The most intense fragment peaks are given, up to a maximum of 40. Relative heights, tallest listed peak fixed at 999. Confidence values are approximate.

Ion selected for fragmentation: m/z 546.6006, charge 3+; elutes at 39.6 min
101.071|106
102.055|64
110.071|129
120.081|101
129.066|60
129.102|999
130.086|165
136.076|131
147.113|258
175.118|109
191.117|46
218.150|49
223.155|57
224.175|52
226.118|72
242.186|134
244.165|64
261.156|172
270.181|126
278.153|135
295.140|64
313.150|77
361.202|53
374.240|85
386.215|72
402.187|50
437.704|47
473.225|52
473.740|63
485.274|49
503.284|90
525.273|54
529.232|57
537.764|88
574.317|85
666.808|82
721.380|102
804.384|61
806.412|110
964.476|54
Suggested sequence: KLPSQSEM[+15.9949]M[+15.9949]AEINK
P(correct): 0.90
Molecular formula: C67H116N18O25S2 | Monoisotopic mass: 1636.7800 Da | Matched intensity: 54% | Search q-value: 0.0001 | Taxon: Mus musculus | Precursor neutral mass: 1636.780 Da | Order not shown by the fragments: K1-L2, P3-M9
Peak labels:
101.071|106 imm(Q)
102.055|64 imm(E)
110.071|129 n/a
120.081|101 n/a
129.066|60 n/a
129.102|999 y1-H2O
130.086|165 y1-NH3
136.076|131 n/a
147.113|258 y1
175.118|109 n/a
191.117|46 n/a
218.150|49 n/a
223.155|57 n/a
224.175|52 b2-H2O
226.118|72 n/a
242.186|134 b2
244.165|64 n/a
261.156|172 y2
270.181|126 n/a
278.153|135 n/a
295.140|64 int PSQ-H2O
313.150|77 int PSQ
361.202|53 n/a
374.240|85 y3
386.215|72 n/a
402.187|50 n/a
437.704|47 n/a
473.225|52 n/a
473.740|63 n/a
485.274|49 y4-H2O
503.284|90 y4
525.273|54 n/a
529.232|57 n/a
537.764|88 n/a
574.317|85 y5
666.808|82 n/a
721.380|102 n/a
804.384|61 n/a
806.412|110 n/a
964.476|54 n/a

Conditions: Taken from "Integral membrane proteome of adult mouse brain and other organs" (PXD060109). Species: Mus musculus. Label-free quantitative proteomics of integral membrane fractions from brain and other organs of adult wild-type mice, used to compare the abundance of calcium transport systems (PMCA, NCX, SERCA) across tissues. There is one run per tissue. Sample details: genotype: wild type; material: kidney; extract: integral membrane fraction (carbonate-extracted); time: adult. Proteins were cut into peptides with trypsin.